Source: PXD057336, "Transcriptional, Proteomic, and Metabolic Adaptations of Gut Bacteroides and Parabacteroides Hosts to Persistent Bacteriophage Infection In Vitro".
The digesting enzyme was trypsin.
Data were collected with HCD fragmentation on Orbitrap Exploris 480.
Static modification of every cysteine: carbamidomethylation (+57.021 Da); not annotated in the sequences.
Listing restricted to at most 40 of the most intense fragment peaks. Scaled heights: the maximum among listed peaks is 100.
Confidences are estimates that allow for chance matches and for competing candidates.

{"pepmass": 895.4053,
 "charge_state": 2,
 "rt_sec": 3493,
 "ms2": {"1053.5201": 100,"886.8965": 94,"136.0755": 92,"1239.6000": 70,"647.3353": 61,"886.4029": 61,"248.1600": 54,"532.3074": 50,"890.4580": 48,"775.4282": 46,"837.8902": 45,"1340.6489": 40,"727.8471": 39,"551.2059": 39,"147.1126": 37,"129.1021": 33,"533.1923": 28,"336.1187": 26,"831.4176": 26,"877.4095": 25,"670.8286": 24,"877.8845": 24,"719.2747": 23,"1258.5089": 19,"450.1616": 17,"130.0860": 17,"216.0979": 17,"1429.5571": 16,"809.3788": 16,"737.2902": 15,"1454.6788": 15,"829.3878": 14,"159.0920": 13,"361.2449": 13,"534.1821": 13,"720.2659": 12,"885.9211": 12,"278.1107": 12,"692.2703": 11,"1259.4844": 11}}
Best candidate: DGYNTWYDKN(deam)GNLTK
Estimated probability: 0.99
Theoretical neutral mass: 1788.7955 Da
Error: +0.3 ppm
Bond coverage: 13 of 14
Observed mass: 1788.796 Da
Order not fixed by the main ion series: G11-N12
Assignments: 1053.5201 (y9), 886.8965 (precursor-NH3²⁺), 136.0755 (Imm-Y), 1239.6000 (y10), 647.3353 (y6), 886.4029 (precursor-H2O²⁺), 248.1600 (y2), 532.3074 (y5), 890.4580 (y8), 775.4282 (y7), 837.8902 (y14²⁺), 1340.6489 (y11), 727.8471 (y12²⁺), 551.2059 (b5), 147.1126 (y1), 129.1021 (y1-H2O), 533.1923 (b5-H2O), 336.1187 (b3), 670.8286 (y11²⁺), 719.2747 (b6-H2O), 1258.5089 (b10), 450.1616 (b4), 130.0860 (y1-NH3), 216.0979 (int(NT)), 1429.5571 (b12), 809.3788 (y13²⁺), 737.2902 (b6), 1454.6788 (y12), 159.0920 (Imm-W), 361.2449 (y3), 534.1821 (b5-NH3), 720.2659 (b6-NH3), 278.1107 (int(YN))